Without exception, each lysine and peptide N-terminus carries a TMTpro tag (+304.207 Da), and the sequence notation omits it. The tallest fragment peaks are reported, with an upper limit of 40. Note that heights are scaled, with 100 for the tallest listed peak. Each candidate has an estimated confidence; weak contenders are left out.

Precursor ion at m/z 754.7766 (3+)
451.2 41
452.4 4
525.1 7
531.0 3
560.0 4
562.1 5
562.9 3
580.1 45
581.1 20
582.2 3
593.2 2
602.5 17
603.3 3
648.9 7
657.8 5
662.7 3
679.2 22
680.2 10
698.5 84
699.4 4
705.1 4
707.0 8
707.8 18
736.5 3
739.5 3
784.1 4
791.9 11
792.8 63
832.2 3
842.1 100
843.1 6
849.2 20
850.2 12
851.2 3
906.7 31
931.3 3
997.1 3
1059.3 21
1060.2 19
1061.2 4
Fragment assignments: 451.2 = y1 | 452.4 = y1 isotope | 525.1 = y7++ | 560.0 = b3 | 562.1 = y2-H2O | 580.1 = y2 | 581.1 = y2 isotope | 602.5 = y9++ | 679.2 = y3 | 680.2 = y3 isotope | 698.5 = b12-H2O++ | 707.8 = b12++ | 792.8 = b14++ | 842.1 = b15++ | 849.2 = y5 | 850.2 = y5 isotope | 906.7 = b16++ | 1059.3 = b8
ID: IAAPTTAEPGTVVAVEK
Certainty: 99%
Also possible: none close
Modifications: only the fixed ones | Theoretical neutral mass: 2261.3128 Da | Observed mass: 2261.308 Da

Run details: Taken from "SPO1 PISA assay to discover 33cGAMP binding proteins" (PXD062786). The sample was prepared from Bacillus phage SPO1. Recorded for this sample: material: phage-infected cell lysate; extract: soluble protein after heat treatment (PISA); multiplexed conditions: buffer control, 3′3′-cGAMP 200 µM, 3′3′-cGG 200 µM; heat gradient 48–58 °C. Digestion enzyme: trypsin. These are CID spectra acquired on Orbitrap Eclipse. MS2 resolution: low (0.5 m/z tolerance).